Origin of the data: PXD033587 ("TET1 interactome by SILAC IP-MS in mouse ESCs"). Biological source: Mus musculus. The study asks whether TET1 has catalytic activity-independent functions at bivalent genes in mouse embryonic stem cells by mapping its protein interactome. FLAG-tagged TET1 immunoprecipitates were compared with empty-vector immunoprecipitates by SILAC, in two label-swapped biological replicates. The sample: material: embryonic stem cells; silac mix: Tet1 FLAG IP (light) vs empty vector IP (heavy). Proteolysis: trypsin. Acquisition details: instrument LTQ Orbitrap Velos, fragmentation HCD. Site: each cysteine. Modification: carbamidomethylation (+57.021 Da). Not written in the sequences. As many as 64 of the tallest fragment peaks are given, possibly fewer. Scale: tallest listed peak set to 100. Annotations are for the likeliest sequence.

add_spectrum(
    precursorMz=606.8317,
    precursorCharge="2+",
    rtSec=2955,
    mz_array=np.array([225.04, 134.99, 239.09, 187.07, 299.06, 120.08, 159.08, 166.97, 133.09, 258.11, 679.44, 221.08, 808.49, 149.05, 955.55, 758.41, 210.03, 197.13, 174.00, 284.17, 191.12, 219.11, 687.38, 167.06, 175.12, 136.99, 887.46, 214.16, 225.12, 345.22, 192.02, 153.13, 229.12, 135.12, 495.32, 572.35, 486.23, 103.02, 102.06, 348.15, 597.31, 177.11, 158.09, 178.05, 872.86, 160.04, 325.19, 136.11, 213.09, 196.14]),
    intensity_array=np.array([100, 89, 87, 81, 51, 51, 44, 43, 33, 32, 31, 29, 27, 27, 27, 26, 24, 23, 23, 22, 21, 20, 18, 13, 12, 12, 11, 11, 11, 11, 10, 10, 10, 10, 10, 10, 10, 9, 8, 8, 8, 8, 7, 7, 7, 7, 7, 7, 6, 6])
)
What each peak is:
* 153.13 = y1+ +K[Label:13C(6)]
* 495.32 = y5+
* 679.44 = y7+ +AL
* 808.49 = y8+ +E
* 187.07 = b2+ +DA
* 258.11 = b3+ +A
* 135.12 = y1-H2O+
* 136.11 = y1-NH3+
* 159.08 = a2+
* 102.06 = E immonium
* 120.08 = F immonium
Hits: {"DAAFEALGTALK[Label:13C(6)]": 0.99}
Mods: a heavy SILAC label on K12
Chemical formula: C48[13C]6H87N13O18
Share of listed intensity explained: 27%
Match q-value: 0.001
Neutral mass: 1211.649 Da